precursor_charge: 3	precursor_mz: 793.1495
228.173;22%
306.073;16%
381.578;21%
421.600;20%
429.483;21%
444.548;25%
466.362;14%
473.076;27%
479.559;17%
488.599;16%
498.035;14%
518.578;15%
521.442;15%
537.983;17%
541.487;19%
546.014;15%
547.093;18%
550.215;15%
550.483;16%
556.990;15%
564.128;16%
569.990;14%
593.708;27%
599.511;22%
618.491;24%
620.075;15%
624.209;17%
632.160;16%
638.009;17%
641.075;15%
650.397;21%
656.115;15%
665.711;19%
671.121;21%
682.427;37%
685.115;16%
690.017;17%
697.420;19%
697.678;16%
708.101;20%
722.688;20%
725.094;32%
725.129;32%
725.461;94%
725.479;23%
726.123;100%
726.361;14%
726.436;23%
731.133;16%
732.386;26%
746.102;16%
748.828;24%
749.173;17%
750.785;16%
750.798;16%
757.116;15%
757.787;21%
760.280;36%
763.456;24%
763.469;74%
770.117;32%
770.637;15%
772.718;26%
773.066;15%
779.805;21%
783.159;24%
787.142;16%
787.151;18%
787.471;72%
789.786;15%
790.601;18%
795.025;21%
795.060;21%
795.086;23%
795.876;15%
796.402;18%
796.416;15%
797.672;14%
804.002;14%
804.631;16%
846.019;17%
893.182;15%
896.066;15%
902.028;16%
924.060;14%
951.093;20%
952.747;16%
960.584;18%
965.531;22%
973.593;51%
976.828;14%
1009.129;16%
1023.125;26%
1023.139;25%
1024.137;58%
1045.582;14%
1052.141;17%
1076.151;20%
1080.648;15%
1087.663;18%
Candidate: KVGYKLHGRTLRPALVGVVKDA (confidence 60%)
Measured neutral mass: 2376.427 Da
Fragment matches: 787.471 [prec-NH3+++]; 973.593 [b18++]; 1023.125 [b19++]; 228.173 [b2+]; 846.019 [b15++]; 787.142 [prec-H2O+++]; 924.060 [b17++]

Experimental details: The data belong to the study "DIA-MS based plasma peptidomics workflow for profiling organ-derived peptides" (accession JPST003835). The sample analysed here came from Mus musculus. Sample details: material: liver; extract: endogenous peptide extract. Which protease was used? None; the peptides were measured undigested. The data come from timsTOF HT.